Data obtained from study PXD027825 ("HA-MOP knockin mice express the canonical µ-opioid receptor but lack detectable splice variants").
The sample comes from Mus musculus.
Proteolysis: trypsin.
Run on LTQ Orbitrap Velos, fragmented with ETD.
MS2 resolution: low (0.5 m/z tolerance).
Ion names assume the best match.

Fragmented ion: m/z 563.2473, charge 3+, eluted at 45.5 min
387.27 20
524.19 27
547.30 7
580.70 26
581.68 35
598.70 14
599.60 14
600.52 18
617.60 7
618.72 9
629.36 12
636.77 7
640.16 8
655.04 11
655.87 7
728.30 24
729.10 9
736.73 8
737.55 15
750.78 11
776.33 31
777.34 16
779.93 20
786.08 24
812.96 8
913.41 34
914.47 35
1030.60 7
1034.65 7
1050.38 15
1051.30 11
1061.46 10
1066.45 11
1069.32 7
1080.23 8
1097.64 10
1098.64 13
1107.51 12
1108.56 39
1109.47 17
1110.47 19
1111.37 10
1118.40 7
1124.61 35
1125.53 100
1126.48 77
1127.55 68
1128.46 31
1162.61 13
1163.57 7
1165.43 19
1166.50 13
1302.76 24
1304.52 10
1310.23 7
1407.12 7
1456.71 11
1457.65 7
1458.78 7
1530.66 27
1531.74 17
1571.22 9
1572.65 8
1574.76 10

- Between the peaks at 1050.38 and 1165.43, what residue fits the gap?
  Gap of 115.05 observed, consistent with residue mass 115.03 for aspartate (D).

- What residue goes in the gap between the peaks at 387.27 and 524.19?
  The residue matching the gap of 136.92 is histidine (H), residue mass 137.06.

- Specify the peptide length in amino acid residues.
  Number of residues: 13.

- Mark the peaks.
  z3+ (387.27) | z4+ (524.19) | z9++ (581.68) | z10++ (655.04) | z11++ (728.30) | z12++ (786.08) | c5+ (629.36) | c8+ (1050.38) | c9+ (1165.43) | c12+ (1530.66) | c6+ or z6+ (776.33) | c7+ or z7+ (913.41)

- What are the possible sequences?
  TDFM(ox)TFHHDHEVR - 99%

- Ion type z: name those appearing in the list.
  z3, z4, z9, z10, z11 and z12.